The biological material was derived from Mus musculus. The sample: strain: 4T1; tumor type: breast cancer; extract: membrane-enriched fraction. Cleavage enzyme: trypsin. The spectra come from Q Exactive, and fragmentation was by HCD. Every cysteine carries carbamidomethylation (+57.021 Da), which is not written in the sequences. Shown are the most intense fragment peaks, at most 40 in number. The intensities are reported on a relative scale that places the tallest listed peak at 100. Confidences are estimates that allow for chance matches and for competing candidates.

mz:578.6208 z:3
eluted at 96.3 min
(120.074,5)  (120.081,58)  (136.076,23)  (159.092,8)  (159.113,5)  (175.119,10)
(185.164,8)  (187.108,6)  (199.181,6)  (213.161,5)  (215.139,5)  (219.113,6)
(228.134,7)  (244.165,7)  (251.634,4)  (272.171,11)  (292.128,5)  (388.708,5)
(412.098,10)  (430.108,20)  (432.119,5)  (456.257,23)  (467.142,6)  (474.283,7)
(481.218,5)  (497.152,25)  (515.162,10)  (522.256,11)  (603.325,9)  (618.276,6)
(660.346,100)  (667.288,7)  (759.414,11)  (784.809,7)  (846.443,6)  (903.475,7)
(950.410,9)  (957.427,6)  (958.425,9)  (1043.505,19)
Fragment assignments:
- y(1), 175.12
- y(3), 474.28
- y(4), 603.33
- y(5), 660.35
- y(6), 759.41
- y(7), 846.44
- y(8), 903.48
- b(6)-NH3, 667.29
- b(9)-H2O, 957.43
- int. SV-CO, 159.11
- int. SV, 187.11
- int. AF, 219.11
- int. FGS, 292.13
- F immonium, 120.08
- Y immonium, 136.08
- W immonium, 159.09
Proposed sequence: QPHYSAFGSVGEWLR
How sure: 0.99
PTMs: none | Calculated mass: 1732.8322 Da | Mass error: +4.8 ppm | Share of listed intensity explained: 54% | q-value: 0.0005 | Organism: Mus musculus | Measured neutral mass: 1732.841 Da